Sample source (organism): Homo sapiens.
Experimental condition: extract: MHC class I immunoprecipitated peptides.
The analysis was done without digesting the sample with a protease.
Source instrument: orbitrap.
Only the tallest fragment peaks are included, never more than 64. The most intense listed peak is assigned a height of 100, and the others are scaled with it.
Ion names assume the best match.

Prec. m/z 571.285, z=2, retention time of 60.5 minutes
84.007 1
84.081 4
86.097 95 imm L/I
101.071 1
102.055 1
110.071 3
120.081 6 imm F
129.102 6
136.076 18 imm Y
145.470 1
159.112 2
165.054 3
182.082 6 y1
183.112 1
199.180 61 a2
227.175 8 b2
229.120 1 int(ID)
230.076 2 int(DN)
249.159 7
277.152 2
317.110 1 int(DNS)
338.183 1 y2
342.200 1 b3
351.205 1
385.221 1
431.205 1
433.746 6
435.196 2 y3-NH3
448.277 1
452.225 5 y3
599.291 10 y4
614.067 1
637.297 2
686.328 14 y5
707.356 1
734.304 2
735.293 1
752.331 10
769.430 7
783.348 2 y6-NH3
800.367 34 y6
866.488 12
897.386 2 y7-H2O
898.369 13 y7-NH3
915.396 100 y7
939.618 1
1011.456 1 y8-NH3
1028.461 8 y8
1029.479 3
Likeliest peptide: LIDNSFNRY [confident]
Chemical formula: C51H76N14O16
Calculated mass: 1140.5564 Da
Backbone bonds with an ion: 8 of 8
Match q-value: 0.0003
From protein: pre-rRNA 2'-O-ribose RNA methyltransferase FTSJ3 (FTSJ3, Q8IY81)
Residues: 684-692
Protein's organism: Homo sapiens